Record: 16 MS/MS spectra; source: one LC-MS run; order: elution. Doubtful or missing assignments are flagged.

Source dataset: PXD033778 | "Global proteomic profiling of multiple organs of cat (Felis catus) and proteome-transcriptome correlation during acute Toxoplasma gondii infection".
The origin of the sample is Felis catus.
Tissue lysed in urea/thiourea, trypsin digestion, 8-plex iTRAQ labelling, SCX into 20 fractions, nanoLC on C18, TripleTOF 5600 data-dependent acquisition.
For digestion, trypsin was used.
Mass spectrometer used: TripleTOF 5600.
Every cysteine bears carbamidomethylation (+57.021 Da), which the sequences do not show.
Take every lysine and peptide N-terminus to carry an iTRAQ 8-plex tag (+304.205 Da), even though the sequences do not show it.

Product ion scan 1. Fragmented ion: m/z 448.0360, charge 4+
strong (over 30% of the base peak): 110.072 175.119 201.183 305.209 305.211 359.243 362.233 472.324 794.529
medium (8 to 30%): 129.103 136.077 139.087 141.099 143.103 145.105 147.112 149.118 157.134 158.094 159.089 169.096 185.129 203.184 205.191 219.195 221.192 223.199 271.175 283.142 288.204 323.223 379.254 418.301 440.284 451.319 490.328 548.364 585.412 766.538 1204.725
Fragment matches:
mz,ion
175.119,y1
288.204,y2
359.243,y3
472.324,y4
585.412,y5
362.233,b1
794.529,b2
1204.725,b6
158.094,y1-NH3
271.175,y2-NH3
766.538,a2
157.134,int(LA-CO)
169.096,int(PA)
185.129,int(LA)
283.142,int(PAN)
305.211,tag ion
Top candidate: GKPANQLLALR, probability 99%

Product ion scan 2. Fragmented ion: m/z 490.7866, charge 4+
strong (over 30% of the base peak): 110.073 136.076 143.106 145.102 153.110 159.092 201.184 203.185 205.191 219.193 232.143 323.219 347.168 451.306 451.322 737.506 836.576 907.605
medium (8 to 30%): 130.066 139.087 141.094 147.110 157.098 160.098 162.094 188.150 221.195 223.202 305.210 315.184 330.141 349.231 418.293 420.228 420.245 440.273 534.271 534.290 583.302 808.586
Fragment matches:
mz,ion
451.322,y1
583.302,b2
440.273,a1
136.076,immonium Y
305.210,tag ion
Top candidate: YDAEFFKK, probability 90%

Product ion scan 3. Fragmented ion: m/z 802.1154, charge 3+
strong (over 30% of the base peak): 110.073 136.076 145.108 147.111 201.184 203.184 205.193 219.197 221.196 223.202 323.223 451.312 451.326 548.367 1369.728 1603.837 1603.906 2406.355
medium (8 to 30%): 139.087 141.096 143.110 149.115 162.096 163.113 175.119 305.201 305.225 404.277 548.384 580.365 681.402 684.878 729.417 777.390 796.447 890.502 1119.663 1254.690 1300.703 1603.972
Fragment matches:
mz,ion
451.312,y1
580.365,y2
681.402,y3
1254.690,b6
684.878,b7++
796.447,prec-NH3+++
Top candidate: MKGEAENILETEK, probability 90%

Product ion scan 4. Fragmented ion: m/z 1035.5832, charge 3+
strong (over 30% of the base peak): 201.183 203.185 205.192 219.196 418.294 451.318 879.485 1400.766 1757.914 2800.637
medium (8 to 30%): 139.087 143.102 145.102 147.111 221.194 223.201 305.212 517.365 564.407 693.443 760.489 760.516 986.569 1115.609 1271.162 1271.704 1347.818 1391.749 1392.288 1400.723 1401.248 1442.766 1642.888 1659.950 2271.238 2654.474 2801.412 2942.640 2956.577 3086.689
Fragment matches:
mz,ion
451.318,y1
564.407,y2
693.443,y3
1347.818,y11
418.294,b1
517.365,b2
760.489,b4
1642.888,b11
1757.914,b12
879.485,b12++
1271.162,b21++
2654.474,b22
986.569,y16-H2O++
1115.609,y18-H2O++
305.212,tag ion
Top candidate: IVSRPEELREEDVGTGAGVLEIK, probability 90%

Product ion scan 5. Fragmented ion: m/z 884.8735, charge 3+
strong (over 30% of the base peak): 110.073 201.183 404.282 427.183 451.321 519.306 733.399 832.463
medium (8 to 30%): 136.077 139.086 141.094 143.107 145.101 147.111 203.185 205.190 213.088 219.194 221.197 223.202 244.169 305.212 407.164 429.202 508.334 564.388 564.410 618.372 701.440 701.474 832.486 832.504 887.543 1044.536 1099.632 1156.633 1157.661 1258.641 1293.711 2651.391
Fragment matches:
mz,ion
451.321,y1
508.334,y2
305.212,tag ion
Top candidate: KVLLSGVEPSGADALVGK, probability 60%

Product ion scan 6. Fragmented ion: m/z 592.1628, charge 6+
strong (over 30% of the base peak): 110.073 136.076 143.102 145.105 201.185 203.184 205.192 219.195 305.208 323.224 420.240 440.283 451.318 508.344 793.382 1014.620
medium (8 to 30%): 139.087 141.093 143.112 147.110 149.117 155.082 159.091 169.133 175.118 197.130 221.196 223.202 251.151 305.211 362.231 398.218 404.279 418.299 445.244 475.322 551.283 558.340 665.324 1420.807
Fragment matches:
mz,ion
451.318,y1
508.344,y2
1014.620,b4
1420.807,b8
136.076,immonium Y
305.211,tag ion
Top candidate: KYGGPPPDSVYSGVQPGIGTEVFVGK, probability 60%

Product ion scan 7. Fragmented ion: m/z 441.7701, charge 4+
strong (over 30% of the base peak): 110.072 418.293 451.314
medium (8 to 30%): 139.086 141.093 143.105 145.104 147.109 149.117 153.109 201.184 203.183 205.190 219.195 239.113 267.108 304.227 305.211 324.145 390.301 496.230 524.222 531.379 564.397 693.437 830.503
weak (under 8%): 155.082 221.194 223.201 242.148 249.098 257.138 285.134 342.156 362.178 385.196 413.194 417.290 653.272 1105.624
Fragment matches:
mz,ion
451.314,y1
564.397,y2
693.437,y3
830.503,y4
1105.624,y7
418.293,b1
531.379,b2
390.301,a1
239.113,int(HE-CO)
242.148,int(LQ)
249.098,int(HE-H2O)
257.138,int(FH-CO)
267.108,int(HE)
285.134,int(FH)
342.156,int(GFH)
110.072,immonium H
305.211,tag ion
Top candidate: LLQAGFHELK, probability 99%

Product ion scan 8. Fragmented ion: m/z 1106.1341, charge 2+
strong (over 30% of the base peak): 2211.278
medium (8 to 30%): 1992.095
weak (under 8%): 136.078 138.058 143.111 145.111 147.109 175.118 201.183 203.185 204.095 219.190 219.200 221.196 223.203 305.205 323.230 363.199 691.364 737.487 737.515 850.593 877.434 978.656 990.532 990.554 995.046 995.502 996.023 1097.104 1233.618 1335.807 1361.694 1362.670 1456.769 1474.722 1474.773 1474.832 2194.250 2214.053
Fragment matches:
mz,ion
175.118,y1
363.199,y3
691.364,y6
990.532,y8
1233.618,y10
1361.694,y11
1474.773,y12
737.515,b1
850.593,b2
978.656,b3
1456.769,y12-H2O
2211.278,prec
Top candidate: KLQNEIWSQISTR, probability 90%

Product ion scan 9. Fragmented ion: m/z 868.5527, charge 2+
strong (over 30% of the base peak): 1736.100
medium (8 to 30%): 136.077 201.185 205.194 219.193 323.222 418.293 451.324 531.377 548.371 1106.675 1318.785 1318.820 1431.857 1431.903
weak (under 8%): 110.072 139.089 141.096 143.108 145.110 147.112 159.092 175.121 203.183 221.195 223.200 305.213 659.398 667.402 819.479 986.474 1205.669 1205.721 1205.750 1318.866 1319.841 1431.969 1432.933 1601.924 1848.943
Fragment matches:
mz,ion
175.121,y1
1106.675,y7
1205.721,y8
1318.820,y9
418.293,b1
531.377,b2
1736.100,prec
305.213,tag ion
Top candidate: LIVALMKPSR, probability 90%

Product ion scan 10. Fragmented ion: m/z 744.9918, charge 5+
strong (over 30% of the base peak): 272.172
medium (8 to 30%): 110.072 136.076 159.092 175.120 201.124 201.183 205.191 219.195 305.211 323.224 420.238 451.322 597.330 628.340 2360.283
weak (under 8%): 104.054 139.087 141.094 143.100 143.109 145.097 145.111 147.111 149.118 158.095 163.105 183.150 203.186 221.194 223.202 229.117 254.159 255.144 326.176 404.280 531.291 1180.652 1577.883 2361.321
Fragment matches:
mz,ion
175.120,y1
272.172,y2
597.330,y5
420.238,b1
2360.283,b15
1180.652,b15++
158.095,y1-NH3
255.144,y2-NH3
201.124,int(LS)
229.117,int(LD)
104.054,immonium M
159.092,immonium W
305.211,tag ion
Top candidate: DKPVQIRPWNLSDSDFVMDGSQPLDPR, probability 60%

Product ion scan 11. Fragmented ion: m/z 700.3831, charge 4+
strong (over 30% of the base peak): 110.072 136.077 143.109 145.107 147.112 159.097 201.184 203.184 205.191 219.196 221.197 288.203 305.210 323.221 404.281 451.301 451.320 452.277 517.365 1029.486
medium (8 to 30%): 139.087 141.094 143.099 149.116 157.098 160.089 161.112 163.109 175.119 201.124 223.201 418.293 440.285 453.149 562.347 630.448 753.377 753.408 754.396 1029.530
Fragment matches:
mz,ion
451.320,y1
452.277,b1
753.377,b3
1029.486,b5
562.347,y2-NH3
305.210,tag ion
Top candidate: FWDFELVKDENSTQK, probability 90%

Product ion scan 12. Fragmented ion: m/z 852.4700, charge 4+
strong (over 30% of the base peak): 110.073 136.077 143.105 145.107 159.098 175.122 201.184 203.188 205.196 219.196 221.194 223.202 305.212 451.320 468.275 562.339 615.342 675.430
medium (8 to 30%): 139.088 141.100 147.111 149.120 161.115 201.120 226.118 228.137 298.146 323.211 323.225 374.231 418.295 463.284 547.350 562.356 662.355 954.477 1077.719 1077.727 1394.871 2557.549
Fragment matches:
mz,ion
451.320,y1
1077.727,y4
468.275,b1
615.342,b2
136.077,immonium Y
305.212,tag ion
Top candidate: YFPAGNVVNQGFFEENVLPPKK, probability 60%

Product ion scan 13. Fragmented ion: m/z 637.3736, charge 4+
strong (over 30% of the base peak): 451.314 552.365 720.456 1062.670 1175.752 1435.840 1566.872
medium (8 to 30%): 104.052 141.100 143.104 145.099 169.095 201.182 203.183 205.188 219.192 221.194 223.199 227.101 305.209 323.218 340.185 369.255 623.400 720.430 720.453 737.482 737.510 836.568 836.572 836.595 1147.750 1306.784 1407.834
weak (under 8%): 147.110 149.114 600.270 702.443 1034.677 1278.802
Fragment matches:
mz,ion
451.314,y1
552.365,y2
623.400,y3
720.456,y4
737.510,b1
369.255,b1++
836.572,b2
1062.670,b4
1175.752,b5
1306.784,b6
1435.840,b7
1566.872,b8
702.443,y4-H2O
1034.677,a4
1147.750,a5
1278.802,a6
1407.834,a7
141.100,int(PA-CO)
169.095,int(PA)
227.101,int(PE)
340.185,int(PEL)
600.270,int(PELME)
104.052,immonium M
305.209,tag ion
Top candidate: KVPELMEMFLPATK, probability 99%

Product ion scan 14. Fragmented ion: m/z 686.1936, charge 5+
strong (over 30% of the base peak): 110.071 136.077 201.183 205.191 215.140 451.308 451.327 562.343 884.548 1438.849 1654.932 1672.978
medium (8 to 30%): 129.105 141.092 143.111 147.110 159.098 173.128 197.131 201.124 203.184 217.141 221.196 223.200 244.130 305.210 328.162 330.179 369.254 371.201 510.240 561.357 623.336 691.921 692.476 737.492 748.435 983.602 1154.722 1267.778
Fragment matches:
mz,ion
451.327,y1
692.476,y3
983.602,y5
1438.849,b8
1672.978,b10
748.435,y10-NH3++
1654.932,b10-H2O
136.077,immonium Y
Top candidate: KFPTALDGFSLEAMLTIYQLQK, probability 60%

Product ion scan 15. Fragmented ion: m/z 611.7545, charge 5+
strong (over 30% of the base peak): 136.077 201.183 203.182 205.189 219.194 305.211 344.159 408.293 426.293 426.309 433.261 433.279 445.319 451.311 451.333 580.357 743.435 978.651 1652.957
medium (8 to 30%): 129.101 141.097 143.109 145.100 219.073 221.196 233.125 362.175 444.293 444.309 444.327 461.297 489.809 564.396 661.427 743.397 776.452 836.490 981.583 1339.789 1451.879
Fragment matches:
mz,ion
451.311,y1
580.357,y2
743.435,y3
433.279,b1
978.651,b3
1652.957,b9-H2O
136.077,immonium Y
305.211,tag ion
Top candidate: QIKPYTLMSMVANLLYEK, probability 90%

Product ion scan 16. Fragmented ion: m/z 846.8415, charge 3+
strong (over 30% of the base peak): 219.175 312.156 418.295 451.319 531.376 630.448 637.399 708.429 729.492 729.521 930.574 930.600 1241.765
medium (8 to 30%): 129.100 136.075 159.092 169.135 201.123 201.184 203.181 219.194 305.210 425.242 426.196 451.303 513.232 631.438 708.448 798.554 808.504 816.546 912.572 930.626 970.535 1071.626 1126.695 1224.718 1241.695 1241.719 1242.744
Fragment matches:
mz,ion
451.319,y1
637.399,y2
708.429,y3
1071.626,y6
418.295,b1
531.376,b2
630.448,b3
729.521,b4
816.546,b5
930.600,b6
1126.695,b8
1241.719,b9
798.554,b5-H2O
912.572,b6-H2O
1224.718,b9-NH3
312.156,int(PVD)
426.196,int(NPVD)
136.075,immonium Y
159.092,immonium W
305.210,tag ion
Top candidate: LLVVSNPVDILTYVAWK, probability 95%